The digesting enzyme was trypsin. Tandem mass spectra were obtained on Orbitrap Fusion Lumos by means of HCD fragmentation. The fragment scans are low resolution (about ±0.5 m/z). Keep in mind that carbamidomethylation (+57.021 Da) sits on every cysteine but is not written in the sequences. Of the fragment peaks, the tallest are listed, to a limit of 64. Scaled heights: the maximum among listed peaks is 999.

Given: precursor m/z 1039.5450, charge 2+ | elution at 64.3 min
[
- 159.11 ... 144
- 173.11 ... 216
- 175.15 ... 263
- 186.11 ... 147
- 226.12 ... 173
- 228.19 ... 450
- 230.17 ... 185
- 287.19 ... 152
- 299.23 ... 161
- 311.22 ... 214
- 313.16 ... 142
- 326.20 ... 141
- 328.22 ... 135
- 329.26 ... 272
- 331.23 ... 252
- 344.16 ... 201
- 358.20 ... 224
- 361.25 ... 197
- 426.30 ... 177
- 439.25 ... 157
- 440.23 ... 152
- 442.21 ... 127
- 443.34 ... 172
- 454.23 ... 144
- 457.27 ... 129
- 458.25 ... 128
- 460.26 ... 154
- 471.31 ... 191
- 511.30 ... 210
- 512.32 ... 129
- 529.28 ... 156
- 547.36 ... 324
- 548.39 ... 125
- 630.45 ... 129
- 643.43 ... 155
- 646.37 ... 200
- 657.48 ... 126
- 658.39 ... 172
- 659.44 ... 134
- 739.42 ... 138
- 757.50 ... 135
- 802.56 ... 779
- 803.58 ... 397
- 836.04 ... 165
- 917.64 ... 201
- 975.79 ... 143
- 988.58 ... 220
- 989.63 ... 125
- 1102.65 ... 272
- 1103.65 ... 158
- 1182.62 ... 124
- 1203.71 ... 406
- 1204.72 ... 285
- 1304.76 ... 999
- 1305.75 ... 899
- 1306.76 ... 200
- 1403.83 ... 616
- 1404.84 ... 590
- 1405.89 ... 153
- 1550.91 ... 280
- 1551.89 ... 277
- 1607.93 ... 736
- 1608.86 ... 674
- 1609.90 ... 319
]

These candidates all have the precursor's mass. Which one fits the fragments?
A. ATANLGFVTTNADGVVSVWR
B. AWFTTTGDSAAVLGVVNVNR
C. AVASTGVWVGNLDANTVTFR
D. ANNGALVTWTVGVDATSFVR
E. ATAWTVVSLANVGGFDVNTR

The answer is A.

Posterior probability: 0.99
Annotation:
  175.15 y1
  361.25 y2
  460.26 y3
  547.36 y4
  646.37 y5
  802.56 y7
  917.64 y8
  988.58 y9
  1102.65 y10
  1203.71 y11
  1304.76 y12
  1403.83 y13
  1550.91 y14
  1607.93 y15
  173.11 b2
  358.20 b4
  471.31 b5
  344.16 y2-NH3
  529.28 y4-H2O
  226.12 b3-H2O
  454.23 b5-NH3
  511.30 b6-NH3
  657.48 b7-H2O
  658.39 b7-NH3
  757.50 b8-NH3
  443.34 a5 or y3-NH3
  159.11 imm. W
  548.39 y4 13C
  803.58 y7 13C
  989.63 y9 13C
  1103.65 y10 13C
  1204.72 y11 13C
  1305.75 y12 13C
  1404.84 y13 13C
  1551.89 y14 13C
  1608.86 y15 13C